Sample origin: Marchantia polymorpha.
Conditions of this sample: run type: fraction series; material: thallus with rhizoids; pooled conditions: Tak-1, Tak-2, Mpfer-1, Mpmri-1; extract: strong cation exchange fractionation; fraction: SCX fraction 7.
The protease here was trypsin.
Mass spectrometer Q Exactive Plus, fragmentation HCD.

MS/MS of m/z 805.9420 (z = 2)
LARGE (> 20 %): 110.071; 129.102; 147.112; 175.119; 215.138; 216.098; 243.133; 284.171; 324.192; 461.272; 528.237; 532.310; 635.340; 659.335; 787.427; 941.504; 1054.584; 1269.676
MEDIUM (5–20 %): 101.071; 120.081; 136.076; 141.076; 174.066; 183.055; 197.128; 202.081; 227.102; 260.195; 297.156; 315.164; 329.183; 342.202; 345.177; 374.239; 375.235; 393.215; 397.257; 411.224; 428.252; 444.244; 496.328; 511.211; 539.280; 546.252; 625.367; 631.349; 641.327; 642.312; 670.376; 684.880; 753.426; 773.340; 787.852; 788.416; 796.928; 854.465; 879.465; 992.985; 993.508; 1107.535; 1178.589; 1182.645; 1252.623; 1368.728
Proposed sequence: ELVSQLSTQEVLHK, probability 0.99
Modifications: none
Molecular formula: C70H119N19O24
Theoretical neutral mass: 1609.8675 Da
Precursor mass error: +1.2 ppm
Fragment ions:
147.112 → y1
284.171 → y2
397.257 → y3
496.328 → y4
625.367 → y5
753.426 → y6
854.465 → y7
941.504 → y8
1054.584 → y9
1182.645 → y10
1269.676 → y11
635.340 → y11^2
1368.728 → y12
684.880 → y12^2
243.133 → b2
342.202 → b3
670.376 → b6
129.102 → y1-H2O
324.192 → b3-H2O
411.224 → b4-H2O
539.280 → b5-H2O
215.138 → a2
796.928 → parent-H2O^2
216.098 → int. SQ
297.156 → int. VSQ-H2O
315.164 → int. VSQ
329.183 → int. SQL
428.252 → int. LVSQ
101.071 → imm(Q)
110.071 → imm(H)